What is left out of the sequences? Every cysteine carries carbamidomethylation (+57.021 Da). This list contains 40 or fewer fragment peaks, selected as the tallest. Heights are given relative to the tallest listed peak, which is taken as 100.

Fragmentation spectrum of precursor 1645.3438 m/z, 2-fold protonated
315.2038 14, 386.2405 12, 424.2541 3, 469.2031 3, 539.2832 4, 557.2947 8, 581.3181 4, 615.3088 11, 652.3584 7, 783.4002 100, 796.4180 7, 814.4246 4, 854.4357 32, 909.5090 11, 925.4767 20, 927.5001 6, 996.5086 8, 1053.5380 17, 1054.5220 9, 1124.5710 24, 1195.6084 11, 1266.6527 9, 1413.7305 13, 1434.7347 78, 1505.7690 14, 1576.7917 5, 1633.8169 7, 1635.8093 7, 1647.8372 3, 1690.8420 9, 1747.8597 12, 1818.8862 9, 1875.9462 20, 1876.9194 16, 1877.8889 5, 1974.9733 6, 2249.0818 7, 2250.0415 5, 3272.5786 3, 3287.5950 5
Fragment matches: 315.2038 = y3; 386.2405 = y4; 615.3088 = y7; 783.4002 = y9; 854.4357 = y10; 925.4767 = y11; 996.5086 = y12; 1053.5380 = y13; 1124.5710 = y14; 1195.6084 = y15; 1266.6527 = y16; 1434.7347 = y18; 1505.7690 = y19; 1576.7917 = y20; 1633.8169 = y21; 1690.8420 = y22; 1747.8597 = y23; 1818.8862 = y24; 1875.9462 = y25; 1974.9733 = y26; 2249.0818 = y28; 557.2947 = b6; 814.4246 = b9; 927.5001 = b10; 1413.7305 = b14; 424.2541 = b5-18; 539.2832 = b6-18; 652.3584 = b7-18; 796.4180 = b9-18; 909.5090 = b10-18; 1635.8093 = p-18^2; 469.2031 = int(PAGGDA)
Candidate sequences:
* ALASVDIGSLICNVGAGGGAAPAAAAGAAAPAGGDAPAK picked at isotope +1 | 0.99
PTMs: only the fixed ones; Calculated mass: 3287.6568 Da; Share of listed intensity explained: 91%; Cleavages seen: 24 of 38; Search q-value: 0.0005; Source protein: Large ribosomal subunit protein P1 (rplp1, Q6P5K5); Location: 50-88; Species: Danio rerio; Measured neutral mass: 3288.673 Da (M+1 peak); Residues the ladder does not order: A1-D6, I7-S9, C12-N13, P22-A23, P31-A32, G33-D35, P37-K39

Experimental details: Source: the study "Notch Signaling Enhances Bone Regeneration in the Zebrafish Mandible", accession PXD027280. Source species: Danio rerio. The sample: material: regenerating mandible tissue. Digestion was done with trypsin. These spectra were measured on Q Exactive HF. These are deconvoluted peaks, so an ion of higher charge, the precursor included, can appear at its 1+ m/z.